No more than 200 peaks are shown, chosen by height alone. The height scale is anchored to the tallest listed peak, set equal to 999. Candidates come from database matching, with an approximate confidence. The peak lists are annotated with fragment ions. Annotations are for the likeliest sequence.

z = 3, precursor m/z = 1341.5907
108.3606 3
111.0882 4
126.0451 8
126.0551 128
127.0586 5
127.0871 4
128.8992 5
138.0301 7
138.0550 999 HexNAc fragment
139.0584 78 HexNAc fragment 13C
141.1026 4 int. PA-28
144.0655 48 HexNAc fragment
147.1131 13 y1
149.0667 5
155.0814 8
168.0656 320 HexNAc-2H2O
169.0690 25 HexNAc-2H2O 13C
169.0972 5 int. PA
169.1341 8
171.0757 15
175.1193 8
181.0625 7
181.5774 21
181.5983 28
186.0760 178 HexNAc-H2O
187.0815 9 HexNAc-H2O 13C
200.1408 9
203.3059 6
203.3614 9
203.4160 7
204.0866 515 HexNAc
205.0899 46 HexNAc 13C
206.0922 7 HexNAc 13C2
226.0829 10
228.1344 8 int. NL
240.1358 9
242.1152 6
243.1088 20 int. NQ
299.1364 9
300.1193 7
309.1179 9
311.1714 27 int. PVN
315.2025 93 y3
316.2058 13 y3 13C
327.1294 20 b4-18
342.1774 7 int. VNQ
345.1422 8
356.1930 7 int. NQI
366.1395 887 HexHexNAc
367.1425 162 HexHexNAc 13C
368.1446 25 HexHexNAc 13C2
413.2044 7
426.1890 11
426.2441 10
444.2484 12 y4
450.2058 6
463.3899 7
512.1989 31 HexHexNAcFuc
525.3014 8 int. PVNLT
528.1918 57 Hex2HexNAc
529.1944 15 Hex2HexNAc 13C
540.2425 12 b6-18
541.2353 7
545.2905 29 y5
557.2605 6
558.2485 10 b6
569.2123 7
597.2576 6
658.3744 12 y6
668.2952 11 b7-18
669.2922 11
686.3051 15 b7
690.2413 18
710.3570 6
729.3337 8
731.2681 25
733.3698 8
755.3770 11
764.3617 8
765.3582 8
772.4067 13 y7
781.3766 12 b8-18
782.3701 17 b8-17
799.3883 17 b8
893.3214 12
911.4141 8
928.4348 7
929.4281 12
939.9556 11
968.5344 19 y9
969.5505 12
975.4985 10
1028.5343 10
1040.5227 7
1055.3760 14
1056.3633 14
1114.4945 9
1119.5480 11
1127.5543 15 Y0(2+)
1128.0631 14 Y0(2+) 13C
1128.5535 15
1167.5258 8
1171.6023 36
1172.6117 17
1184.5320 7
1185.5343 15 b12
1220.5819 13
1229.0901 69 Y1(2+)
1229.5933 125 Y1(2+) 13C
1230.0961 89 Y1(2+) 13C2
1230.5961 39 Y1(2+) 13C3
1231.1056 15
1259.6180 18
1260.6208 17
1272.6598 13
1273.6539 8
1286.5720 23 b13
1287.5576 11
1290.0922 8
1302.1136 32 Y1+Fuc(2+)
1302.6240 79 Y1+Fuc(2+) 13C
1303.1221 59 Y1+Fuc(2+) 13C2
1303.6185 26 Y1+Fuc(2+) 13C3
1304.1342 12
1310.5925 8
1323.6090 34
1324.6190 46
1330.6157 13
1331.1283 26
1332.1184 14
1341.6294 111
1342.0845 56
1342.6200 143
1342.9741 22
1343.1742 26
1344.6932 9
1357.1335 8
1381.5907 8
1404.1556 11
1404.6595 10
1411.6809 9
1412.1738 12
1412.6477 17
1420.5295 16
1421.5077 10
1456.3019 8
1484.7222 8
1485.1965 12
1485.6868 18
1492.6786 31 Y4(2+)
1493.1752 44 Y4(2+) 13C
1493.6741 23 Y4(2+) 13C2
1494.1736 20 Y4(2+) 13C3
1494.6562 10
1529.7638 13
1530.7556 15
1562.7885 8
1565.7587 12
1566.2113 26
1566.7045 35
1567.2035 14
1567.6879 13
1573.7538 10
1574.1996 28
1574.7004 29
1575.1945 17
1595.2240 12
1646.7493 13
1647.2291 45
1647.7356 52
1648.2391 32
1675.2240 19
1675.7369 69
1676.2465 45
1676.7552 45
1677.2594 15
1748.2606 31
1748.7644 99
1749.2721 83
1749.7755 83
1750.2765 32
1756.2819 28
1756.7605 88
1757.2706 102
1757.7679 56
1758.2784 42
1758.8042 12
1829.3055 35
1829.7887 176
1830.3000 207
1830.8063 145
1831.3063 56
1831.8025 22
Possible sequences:
1) ADGTVNQIEGEATPVN(+1768.64)LTEPAK	fairly confident, 90%
Chemical formula: C163H268N30O86
Monoisotopic mass: 4021.7520 Da
Mass error: -0.4 ppm
Intensity explained: 57%
Cleavages seen: 11 of 21
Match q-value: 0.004
Organism: Homo sapiens

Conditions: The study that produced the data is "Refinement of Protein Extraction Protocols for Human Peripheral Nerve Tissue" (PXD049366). The specimen is from Homo sapiens. Sample conditions: material: sural nerve tissue, fresh frozen; extract: 8 M urea, Bioruptor sonication. Protease used: trypsin. MS instrument: Orbitrap Eclipse | fragmentation: HCD.